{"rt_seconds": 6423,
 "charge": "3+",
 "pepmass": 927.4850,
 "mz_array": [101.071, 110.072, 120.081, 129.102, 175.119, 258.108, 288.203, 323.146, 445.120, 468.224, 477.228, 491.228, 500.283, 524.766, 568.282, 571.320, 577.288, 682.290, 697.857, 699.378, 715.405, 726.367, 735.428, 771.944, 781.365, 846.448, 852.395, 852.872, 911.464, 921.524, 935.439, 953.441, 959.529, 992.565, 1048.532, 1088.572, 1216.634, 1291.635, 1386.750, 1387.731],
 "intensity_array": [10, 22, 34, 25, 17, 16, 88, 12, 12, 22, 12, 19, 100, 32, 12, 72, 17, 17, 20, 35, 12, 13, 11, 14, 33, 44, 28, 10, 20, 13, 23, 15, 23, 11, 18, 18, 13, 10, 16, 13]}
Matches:
1) H[+57.0215]QMDLVATLSQLGLQELFQAPDLR	weak
2) [+57.0215]-HQMDLVATLSQLGLQELFQAPDLR	very weak
These differ only in where the modification sits.
Fragment matches (best match): 175.119 y1, 288.203 y2, 500.283 y4, 571.320 y5, 699.378 y6, 846.448 y7, 959.529 y8, 1088.572 y9, 1216.634 y10, 1386.750 y12, 323.146 b2, 682.290 b5, 781.365 b6, 852.395 b7, 953.441 b8, 477.228 b8^2, 577.288 b10^2, 697.857 b12^2, 726.367 b13^2, 911.464 b16^2, 935.439 b8-18, 468.224 b8-18^2, 1048.532 b9-18, 524.766 b9-18^2, 568.282 b10-18^2, 258.108 int. QE, 101.071 immonium Q, 110.072 immonium H, 120.081 immonium F

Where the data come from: Source species: Homo sapiens. Experimental condition: material: blood plasma; clinical group: intubated premature infant with lung injury. The digesting enzyme was trypsin. The spectra come from Q Exactive, and fragmentation was by HCD.